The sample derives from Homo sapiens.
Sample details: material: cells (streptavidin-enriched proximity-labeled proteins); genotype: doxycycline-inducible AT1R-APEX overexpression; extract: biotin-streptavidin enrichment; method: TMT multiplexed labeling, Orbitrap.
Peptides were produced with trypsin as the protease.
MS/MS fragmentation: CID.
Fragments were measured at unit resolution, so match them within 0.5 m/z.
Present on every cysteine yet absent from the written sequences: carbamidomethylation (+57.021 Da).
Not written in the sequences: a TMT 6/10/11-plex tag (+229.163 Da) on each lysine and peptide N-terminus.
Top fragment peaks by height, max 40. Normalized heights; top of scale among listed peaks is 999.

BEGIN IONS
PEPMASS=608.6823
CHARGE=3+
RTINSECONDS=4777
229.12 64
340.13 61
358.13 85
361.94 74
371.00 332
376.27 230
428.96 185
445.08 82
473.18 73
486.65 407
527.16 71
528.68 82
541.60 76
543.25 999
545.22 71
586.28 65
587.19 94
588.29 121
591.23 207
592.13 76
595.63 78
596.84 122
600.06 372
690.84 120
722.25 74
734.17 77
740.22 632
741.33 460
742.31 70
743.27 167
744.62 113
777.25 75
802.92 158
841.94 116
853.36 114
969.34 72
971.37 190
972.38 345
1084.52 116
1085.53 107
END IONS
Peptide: LSAIEIDIPVVSHTT
Confidence in the match: 99%
Runners-up: none
Modified residues: only the fixed ones; Error: +0.4 ppm; Bonds covered: 7 of 14; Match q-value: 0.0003; From protein: Claudin-12 (CLDN12, P56749); Species: Homo sapiens; Observed mass: 1823.025 Da; Stretches of unproven order: L1-E5, I6-D7
Peaks accounted for: y3-H2O 340.13, y3 358.13, y7++ 371.00, y4 445.08, a3 473.18, b7++ 486.65, y10++ 541.60, b8++ 543.25, a4 586.28, b9++ 591.23, y11-H2O++ 596.84, b11++ 690.84, y7-H2O 722.25, b12++ 734.17, y7 740.22, b5 743.27, b13++ 802.92, y8 853.36, b7 971.37, b8 1084.52